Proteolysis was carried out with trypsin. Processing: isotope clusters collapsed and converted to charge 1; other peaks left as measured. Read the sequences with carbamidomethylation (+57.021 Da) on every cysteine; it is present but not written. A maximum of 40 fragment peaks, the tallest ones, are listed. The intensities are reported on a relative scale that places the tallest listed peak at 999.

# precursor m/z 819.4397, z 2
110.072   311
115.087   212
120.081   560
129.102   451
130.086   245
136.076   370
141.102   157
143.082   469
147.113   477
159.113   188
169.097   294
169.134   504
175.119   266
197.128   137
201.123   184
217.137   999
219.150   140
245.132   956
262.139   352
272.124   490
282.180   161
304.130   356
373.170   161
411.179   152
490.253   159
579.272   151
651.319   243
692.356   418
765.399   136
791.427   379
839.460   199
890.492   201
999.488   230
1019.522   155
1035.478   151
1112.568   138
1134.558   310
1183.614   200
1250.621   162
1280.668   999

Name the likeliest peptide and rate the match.
- LMLPALCHLVVEDK	99%

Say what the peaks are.
imm H (110.072); y1-H2O (129.102); y1-NH3 (130.086); internal PA-CO (141.102); y1 (147.113); internal PA (169.097); a2 (217.137); b2 (245.132); y2 (262.139); internal LPA (282.180); y3-H2O (373.170); internal LCH (411.179); y4 (490.253); internal PALCH (579.272); internal PALCHL (692.356); y7 (839.460); y8 (999.488); y9 (1112.568); y10 (1183.614); y11 (1280.668)